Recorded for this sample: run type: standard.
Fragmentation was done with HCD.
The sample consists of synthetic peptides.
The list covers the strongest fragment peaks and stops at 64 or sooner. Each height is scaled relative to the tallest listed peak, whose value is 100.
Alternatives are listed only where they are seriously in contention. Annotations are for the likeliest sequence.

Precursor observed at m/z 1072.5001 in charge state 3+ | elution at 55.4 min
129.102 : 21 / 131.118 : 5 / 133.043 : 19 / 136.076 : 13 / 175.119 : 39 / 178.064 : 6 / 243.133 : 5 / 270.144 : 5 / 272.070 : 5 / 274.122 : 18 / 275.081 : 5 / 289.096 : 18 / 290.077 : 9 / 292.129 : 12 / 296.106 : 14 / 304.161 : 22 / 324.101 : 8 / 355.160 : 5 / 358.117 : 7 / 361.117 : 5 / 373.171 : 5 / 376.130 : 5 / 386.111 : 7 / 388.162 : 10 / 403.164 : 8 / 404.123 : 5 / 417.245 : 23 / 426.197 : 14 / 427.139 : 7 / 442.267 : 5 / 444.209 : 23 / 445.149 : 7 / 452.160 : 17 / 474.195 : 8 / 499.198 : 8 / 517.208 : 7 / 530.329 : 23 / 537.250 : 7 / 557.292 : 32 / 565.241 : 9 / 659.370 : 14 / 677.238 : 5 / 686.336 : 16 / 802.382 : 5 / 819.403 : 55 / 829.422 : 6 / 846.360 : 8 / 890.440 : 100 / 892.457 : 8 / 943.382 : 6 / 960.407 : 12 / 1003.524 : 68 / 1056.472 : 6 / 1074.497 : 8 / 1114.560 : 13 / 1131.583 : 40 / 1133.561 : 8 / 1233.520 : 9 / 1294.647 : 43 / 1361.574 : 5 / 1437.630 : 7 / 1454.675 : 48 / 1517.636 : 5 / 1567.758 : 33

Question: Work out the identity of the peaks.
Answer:
y1+ 175.12
y2+ 304.16
y3+ 417.25
y4+ 530.33
y5+ 659.37
y6+ 819.40
y7+ 890.44
y8+ 1003.52
y9+ 1131.58
y10+ 1294.65
y11+ 1454.68
y12+ 1567.76
b3+ 373.17
b4+ 444.21
b5+ 557.29
b6+ 686.34
b7+ 846.36
b8+ 960.41
b9++ 537.25
b10+ 1233.52
b11+ 1361.57
y6-NH3+ 802.38
y9-NH3+ 1114.56
b3-H2O+ 355.16
b4-H2O+ 426.20
b5-H2O++ 270.14
b8-NH3+ 943.38
b9-NH3+ 1056.47
b13-H2O+ 1517.64
int. IE 243.13
int. LC(cam) 274.12
int. C(cam)N 275.08
int. C(cam)Q 289.10
int. YQ 292.13
int. C(cam)Y-CO 296.11
int. C(cam)Y 324.10
int. C(cam)QS-H2O 358.12
int. AC(cam)E 361.12
int. C(cam)QS 376.13
int. EC(cam)N-H2O 386.11
int. C(cam)NL 388.16
int. IEC(cam) 403.16
int. EC(cam)N 404.12
int. EKAI 442.27
int. C(cam)YQ 452.16
int. IEC(cam)N 517.21
int. LC(cam)YQ 565.24
immonium C(cam) 133.04
immonium Y 136.08

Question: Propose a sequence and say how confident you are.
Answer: DEKAIEC(cam)NLC(cam)QSSILC(cam)YQLAC(cam)ELLER
How sure: 99%
Close rivals: -